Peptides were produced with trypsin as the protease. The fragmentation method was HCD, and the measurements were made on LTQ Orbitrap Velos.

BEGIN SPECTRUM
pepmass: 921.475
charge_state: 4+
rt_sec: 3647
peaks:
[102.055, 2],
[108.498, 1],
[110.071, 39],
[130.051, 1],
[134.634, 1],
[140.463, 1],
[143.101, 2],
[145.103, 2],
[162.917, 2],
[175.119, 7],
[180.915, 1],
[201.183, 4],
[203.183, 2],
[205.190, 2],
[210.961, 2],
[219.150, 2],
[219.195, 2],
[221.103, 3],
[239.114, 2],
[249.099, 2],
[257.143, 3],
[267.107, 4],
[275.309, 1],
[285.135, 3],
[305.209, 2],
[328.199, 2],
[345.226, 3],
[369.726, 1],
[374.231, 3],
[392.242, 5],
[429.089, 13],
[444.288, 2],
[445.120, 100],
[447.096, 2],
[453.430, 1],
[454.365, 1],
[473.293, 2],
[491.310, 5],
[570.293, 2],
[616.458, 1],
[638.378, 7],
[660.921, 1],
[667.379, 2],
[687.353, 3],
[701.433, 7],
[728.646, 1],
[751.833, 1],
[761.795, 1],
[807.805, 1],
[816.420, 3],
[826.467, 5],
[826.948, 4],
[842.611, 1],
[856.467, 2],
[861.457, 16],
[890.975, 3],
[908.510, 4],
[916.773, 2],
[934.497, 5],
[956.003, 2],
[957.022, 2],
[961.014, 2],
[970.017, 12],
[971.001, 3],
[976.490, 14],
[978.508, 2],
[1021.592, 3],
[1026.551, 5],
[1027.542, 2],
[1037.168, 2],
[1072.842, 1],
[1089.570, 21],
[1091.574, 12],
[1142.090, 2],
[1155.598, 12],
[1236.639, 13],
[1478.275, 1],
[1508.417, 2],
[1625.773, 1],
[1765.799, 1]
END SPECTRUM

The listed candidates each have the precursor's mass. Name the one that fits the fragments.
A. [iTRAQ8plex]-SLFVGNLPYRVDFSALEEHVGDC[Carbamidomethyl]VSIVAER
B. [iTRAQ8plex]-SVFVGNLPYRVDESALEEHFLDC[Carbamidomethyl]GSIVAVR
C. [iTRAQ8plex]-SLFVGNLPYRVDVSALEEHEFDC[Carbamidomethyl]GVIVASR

The peptide is [iTRAQ8plex]-SVFVGNLPYRVDESALEEHFLDC[Carbamidomethyl]GSIVAVR (B).

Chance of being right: 99%
Explained peaks: y1 at 175.119 | y3 at 345.226 | y4 at 444.288 | y7 at 701.433 | y8 at 861.457 | y9 at 976.490 | y10 at 1089.570 | y11 at 1236.639 | y12^2 at 687.353 | b1 at 392.242 | b2 at 491.310 | b3 at 638.378 | b6 at 908.510 | b7 at 1021.592 | b12^2 at 826.467 | b13^2 at 890.975 | b14^2 at 934.497 | b15^2 at 970.017 | b16^2 at 1026.551 | b18^2 at 1155.598 | y3-NH3 at 328.199 | b2-H2O at 473.293 | b15-H2O^2 at 961.014 | int. EH-CO at 239.114 | int. EH-H2O at 249.099 | int. HF-CO at 257.143 | int. EH at 267.107 | int. HF at 285.135 | immonium E at 102.055 | immonium H at 110.071 | cleaved tag at 305.209